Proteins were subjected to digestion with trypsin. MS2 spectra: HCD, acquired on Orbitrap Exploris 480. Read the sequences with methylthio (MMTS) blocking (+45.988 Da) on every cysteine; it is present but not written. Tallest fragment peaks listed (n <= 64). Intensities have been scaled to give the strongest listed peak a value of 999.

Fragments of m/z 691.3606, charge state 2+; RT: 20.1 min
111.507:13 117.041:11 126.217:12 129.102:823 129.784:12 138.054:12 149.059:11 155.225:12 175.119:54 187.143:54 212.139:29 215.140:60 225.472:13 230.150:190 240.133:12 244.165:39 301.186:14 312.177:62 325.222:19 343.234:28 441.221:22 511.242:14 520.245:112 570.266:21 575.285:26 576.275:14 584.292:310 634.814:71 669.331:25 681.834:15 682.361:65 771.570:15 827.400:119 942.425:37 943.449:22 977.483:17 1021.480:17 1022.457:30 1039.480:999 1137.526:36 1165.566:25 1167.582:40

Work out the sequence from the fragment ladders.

Precursor m/z 691.3606 at 2+ works out to 1380.707 Da neutral mass.

Series: y; read from: C-terminus; start: water plus a proton (19.018):
y1 175.119: +156.101 = R
y2 312.177: +137.058 = H
y3 441.221: +129.044 = E
y4 570.266: +129.045 = E
y5 669.331: +99.065 = V
y7 827.400: +158.069 = a gap that could be A + S, or G + T
y8 942.425: +115.025 = D
y9 1039.480: +97.055 = P
y10 1167.582: +128.102 = K
Last y -> MH+ (whole peptide): 214.13 = a gap that could be L/I + T

b ions: N-terminus first, starting mass one proton (1.007):
b2 215.140: +214.133 = a gap that could be L/I + T
b3 343.234: +128.094 = K

Sequence with mass gaps: <gap 214.133>KPD<gap 158.069>VEEHR.

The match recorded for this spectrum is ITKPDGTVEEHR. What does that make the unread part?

214.133 = IT (calculated 214.132)
158.069 = GT (calculated 158.069)
The whole peptide comes to 1380.700 Da, against 1380.707 measured.

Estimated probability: 0.99
Fragment annotation: 175.119: y1, 187.143: a2, 212.139: int(TK-H2O), 215.140: b2, 230.150: int(TK), 312.177: y2, 325.222: b3-H2O, 343.234: b3, 441.221: y3, 511.242: y9-H2O²⁺, 520.245: y9²⁺, 570.266: y4, 575.285: y10-H2O²⁺, 584.292: y10²⁺, 634.814: y11²⁺, 669.331: y5, 827.400: y7, 942.425: y8, 1021.480: y9-H2O, 1022.457: y9-NH3, 1039.480: y9, 1167.582: y10